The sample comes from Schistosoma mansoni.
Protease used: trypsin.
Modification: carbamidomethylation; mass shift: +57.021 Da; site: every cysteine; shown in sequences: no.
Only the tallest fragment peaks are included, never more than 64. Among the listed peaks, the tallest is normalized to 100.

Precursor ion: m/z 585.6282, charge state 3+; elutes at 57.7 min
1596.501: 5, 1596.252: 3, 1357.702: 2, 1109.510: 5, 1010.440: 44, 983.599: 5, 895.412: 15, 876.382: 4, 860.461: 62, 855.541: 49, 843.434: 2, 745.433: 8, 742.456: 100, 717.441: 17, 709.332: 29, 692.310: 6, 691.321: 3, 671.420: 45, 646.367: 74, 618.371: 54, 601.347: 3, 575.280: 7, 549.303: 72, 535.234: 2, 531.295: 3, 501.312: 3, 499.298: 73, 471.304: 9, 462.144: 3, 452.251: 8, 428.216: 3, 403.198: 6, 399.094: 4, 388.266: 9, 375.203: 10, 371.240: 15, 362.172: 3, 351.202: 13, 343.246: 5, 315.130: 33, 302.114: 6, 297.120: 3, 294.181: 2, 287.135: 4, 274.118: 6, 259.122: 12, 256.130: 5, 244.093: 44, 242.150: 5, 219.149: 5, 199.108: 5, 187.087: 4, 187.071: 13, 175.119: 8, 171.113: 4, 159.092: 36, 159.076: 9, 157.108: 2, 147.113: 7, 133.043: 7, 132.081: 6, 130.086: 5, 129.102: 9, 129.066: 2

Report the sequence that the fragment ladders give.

The precursor ion (m/z 585.6282, charge 3+) has a neutral mass of 1753.863 Da.

y series, reading in from the C-terminus, initial value water plus a proton (19.018):
y1 147.113: +128.095 = K
y2 294.181: +147.068 = F
y3 351.202: +57.021 = G
y4 452.251: +101.049 = T
y5 549.303: +97.052 = P
y6 709.332: +160.029 = C(+57.02)
y7 895.412: +186.080 = W
y8 1010.440: +115.028 = D
y9 1109.510: +99.070 = V
Whole peptide (MH+) minus the last y ion: 645.36 = an unresolved gap

The b ladder begins at 1.007 (a proton) and is read from the N-terminus:
b ion 371.240: +370.233 = an unresolved gap
b ion 499.298: +128.058 = Q
b ion 646.367: +147.069 = F
b ion 745.433: +99.066 = V
b ion 860.461: +115.028 = D

That gives [370.233]QFVDWCPTGFK; these steps do not settle the rest.

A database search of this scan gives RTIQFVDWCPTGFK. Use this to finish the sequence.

RTI weighs 370.233, for the gap of 370.233.
Calculated mass 1753.861 Da; observed 1753.863 Da.

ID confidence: 99%
Peak identities:
646.367,b5
499.298,b4
549.303,y5
860.461,b7
618.371,a5
1010.440,y8
159.092,imm(W)
709.332,y6
717.441,a6
895.412,y7
371.240,b3
351.202,y3
375.203,internal QFV
129.102,y1-H2O
471.304,a4
159.076,internal TG
745.433,b6
452.251,y4
147.113,y1
133.043,imm(C(cam))
274.118,internal DW-CO
403.198,internal PTGF
692.310,y6-NH3
302.114,internal DW
256.130,internal PTG
343.246,a3
130.086,y1-NH3
1109.510,y9
199.108,internal PT
242.150,internal IQ
171.113,internal PT-CO
531.295,y5-H2O
462.144,internal DWC
691.321,y6-H2O
362.172,internal FVD
294.181,y2
843.434,b7-NH3